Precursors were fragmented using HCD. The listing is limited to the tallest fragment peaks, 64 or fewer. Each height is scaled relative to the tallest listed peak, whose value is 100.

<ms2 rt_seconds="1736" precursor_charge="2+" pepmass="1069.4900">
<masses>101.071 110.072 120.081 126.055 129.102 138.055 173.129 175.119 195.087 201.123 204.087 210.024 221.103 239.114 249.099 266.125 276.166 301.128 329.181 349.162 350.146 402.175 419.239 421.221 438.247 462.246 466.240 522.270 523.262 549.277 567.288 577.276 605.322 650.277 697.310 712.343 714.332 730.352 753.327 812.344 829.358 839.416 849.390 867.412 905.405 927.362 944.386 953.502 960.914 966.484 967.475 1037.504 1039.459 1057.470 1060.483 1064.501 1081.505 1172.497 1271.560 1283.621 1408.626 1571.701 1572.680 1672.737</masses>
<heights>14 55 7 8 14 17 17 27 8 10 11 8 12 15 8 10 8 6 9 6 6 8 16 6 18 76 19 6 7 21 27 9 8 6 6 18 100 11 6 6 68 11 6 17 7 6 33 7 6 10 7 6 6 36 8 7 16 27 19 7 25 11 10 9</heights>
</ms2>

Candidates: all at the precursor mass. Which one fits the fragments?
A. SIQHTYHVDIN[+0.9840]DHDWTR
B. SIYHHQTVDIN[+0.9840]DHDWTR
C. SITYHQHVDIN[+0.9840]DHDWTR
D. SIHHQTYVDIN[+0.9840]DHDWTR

Answer: A, SIQHTYHVDIN[+0.9840]DHDWTR. The number of matched b and y ions is 22 for A, 14 for B, 16 for C and 14 for D.

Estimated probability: 99%
Interpreted peaks:
y1 +R: 175.119
y2 +T: 276.166
y3 +W: 462.246
y4 +D: 577.276
y5 +H: 714.332
y6 +D: 829.358
y7 +N[+0.9840]: 944.386
y8 +I: 1057.470
y9 +D: 1172.497
y10 +V: 1271.560
y11 +H: 1408.626
y12 +Y: 1571.701
y13 +T: 1672.737
y14²⁺ +H: 905.405
b2 +SI: 201.123
b3 +Q: 329.181
b4 +H: 466.240
b5 +T: 567.288
b6 +Y: 730.352
b7 +H: 867.412
b8 +V: 966.484
b9 +D: 1081.505
y5-NH3: 697.310
y7-NH3: 927.362
y8-H2O: 1039.459
y15-NH3²⁺: 960.914
b5-H2O: 549.277
b6-H2O: 712.343
a2: 173.129
a4: 438.247
a7: 839.416
p-H2O²⁺: 1060.483
internal HT-H2O: 221.103
internal HT: 239.114
internal QH: 266.125
internal YH: 301.128
internal HTY: 402.175
Imm-Q: 101.071
Imm-H: 110.072